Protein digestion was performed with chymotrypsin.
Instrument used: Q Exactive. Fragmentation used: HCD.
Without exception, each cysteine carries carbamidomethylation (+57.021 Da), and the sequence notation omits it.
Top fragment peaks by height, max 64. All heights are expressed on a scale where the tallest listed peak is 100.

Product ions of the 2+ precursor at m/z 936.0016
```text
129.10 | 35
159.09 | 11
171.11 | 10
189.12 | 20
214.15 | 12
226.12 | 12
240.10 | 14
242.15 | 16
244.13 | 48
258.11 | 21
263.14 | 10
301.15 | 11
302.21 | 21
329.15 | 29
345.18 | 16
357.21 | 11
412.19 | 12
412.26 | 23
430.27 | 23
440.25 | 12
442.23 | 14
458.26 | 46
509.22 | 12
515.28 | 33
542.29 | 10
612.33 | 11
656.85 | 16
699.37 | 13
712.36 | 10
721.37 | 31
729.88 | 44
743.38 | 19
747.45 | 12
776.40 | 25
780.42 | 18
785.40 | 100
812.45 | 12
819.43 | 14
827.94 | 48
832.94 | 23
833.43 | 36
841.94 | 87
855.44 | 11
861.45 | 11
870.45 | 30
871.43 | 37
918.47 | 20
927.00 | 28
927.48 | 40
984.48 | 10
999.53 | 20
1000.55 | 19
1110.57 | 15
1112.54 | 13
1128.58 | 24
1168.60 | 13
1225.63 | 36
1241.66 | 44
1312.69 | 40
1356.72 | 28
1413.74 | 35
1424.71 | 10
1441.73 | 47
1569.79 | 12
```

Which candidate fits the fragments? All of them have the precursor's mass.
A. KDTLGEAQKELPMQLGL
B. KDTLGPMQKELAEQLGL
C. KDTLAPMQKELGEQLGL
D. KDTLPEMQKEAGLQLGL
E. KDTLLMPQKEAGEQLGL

Chosen: B (KDTLGPMQKELAEQLGL). Count of matched b and y ions: 15 for A, 24 for B, 15 for C, 13 for D and 16 for E.

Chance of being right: 99%
Interpreted peaks: y2-18 (171.11); y2 (189.12); internal-QL-28 (214.15); b2-18 (226.12); internal-EQ-18 (240.10); internal-QL (242.15); b2 (244.13); internal-EQ (258.11); y3 (302.21); internal-AEQ (329.15); b3 (345.18); y4-18 (412.26); y4 (430.27); b4-18 (440.25); internal-LAEQ (442.23); b4 (458.26); b5 (515.28); y5-17 (542.29); b6 (612.33); b12^2 (656.85); b13-18^2 (712.36); b13^2 (721.37); b7 (743.38); b14-18^2 (776.40); b14^2 (785.40); b15-18^2 (832.94); b15-17^2 (833.43); b15^2 (841.94); y8-17 (855.44); b16-18^2 (861.45); b16^2 (870.45); b8 (871.43); precursor-18^2 (927.00); precursor-17^2 (927.48); b9 (999.53); y9 (1000.55); b10-18 (1110.57); b10 (1128.58); b11 (1241.66); b12 (1312.69); y12 (1356.72); y13 (1413.74); b13-17 (1424.71); b13 (1441.73); b14 (1569.79)